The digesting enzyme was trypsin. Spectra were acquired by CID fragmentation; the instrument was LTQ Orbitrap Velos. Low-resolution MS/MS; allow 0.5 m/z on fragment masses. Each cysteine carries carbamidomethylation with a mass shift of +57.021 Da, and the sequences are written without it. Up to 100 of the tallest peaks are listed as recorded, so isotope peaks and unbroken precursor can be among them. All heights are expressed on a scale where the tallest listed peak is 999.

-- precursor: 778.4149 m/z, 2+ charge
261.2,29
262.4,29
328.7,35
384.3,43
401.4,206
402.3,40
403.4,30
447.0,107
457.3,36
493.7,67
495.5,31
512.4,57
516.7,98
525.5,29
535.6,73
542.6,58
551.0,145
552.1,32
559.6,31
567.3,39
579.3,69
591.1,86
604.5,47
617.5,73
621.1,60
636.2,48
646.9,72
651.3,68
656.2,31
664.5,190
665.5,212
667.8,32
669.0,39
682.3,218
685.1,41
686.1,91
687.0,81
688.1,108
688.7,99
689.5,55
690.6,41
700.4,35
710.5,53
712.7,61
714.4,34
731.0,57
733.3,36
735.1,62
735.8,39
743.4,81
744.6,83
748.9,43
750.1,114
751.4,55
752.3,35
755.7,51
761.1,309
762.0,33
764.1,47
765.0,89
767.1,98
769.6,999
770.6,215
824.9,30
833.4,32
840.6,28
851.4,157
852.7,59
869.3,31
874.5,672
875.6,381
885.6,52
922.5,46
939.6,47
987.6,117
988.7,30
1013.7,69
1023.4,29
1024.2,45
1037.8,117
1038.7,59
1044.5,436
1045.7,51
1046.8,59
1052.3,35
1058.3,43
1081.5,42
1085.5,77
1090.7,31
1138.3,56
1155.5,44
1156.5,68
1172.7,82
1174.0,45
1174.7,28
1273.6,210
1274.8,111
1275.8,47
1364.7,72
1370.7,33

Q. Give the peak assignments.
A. 401.4 (y3), 617.5 (y5), 874.5 (y7), 987.6 (y8), 1044.5 (y9), 1172.7 (y10), 1273.6 (y11), 682.3 (b7), 939.6 (b9), 1370.7 (y12-17), 664.5 (b7-18), 665.5 (b7-17), 851.4 (b8-17), 922.5 (b9-17), 1364.7 (b13-17), 769.6 (precursor-18^2+), 402.3 (y3 13C), 875.6 (y7 13C), 988.7 (y8 13C)

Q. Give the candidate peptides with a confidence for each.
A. PANTQGIWATDLLR, probability 99%